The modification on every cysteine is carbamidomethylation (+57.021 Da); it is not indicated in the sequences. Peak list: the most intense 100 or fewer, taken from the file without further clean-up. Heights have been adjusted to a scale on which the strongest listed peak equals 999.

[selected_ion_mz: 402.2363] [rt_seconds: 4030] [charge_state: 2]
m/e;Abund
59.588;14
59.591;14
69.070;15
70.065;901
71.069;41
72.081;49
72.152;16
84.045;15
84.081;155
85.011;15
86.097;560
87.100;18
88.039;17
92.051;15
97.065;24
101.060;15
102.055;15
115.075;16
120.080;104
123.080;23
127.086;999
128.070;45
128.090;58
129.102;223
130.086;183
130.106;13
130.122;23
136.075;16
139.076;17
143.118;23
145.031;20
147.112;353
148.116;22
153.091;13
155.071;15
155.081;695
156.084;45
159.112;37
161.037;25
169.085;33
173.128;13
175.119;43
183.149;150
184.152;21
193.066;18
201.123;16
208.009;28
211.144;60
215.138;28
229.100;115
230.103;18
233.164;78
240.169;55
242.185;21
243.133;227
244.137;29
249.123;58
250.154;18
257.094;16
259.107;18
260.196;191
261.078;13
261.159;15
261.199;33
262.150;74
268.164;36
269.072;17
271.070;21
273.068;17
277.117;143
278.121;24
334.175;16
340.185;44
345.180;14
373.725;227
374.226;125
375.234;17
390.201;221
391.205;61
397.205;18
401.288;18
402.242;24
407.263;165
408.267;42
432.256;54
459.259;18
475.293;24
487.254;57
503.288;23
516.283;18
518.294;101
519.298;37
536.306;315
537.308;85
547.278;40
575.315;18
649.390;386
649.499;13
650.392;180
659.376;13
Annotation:
- y1, 147.112
- y2, 260.196
- y3, 407.263
- y4, 536.306
- y5, 649.390
- y6^2, 373.725
- b2, 155.081
- b3, 268.164
- b4, 397.205
- y1-H2O, 129.102
- y1-NH3, 130.086
- y2-H2O, 242.185
- y4-H2O, 518.294
- b3-H2O, 250.154
- a2, 127.086
- a3, 240.169
- int(PI-CO), 183.149
- int(PI), 211.144
- int(IE-CO), 215.138
- int(FI-CO), 233.164
- int(IE), 243.133
- int(EF-CO), 249.123
- int(EF-H2O), 259.107
- int(FI), 261.159
- int(EF), 277.117
- int(PIE), 340.185
- int(IEF), 390.201
- int(PIEF), 487.254
- int(IEFI), 503.288
- P immonium, 70.065
- E-H2O immonium, 84.045
- K-NH3 immonium, 84.081
- L/I immonium, 86.097
- E immonium, 102.055
- F immonium, 120.080
- P immonium M+1, 71.069
- L/I immonium M+1, 87.100
- a2 M+1, 128.090
- y1-H2O M+1, 130.106
- y1 M+1, 148.116
- b2 M+1, 156.084
- int(PI-CO) M+1, 184.152
- int(IE) M+1, 244.137
- y2 M+1, 261.199
- int(EF) M+1, 278.121
- y6^2 M+1, 374.226
- int(IEF) M+1, 391.205
- y3 M+1, 408.267
- y4-H2O M+1, 519.298
- y4 M+1, 537.308
- y5 M+1, 650.392
Ranked matches:
- GPIEFIK - very high
Elemental formula: C39H62N8O10; Theoretical neutral mass: 802.4589 Da; Precursor mass error: -1.0 ppm; Matched intensity: 87%; Bonds covered: 6 of 6; Order taken from the database: none

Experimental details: The digest was prepared with trypsin. Instrument = Q Exactive; fragmentation = HCD.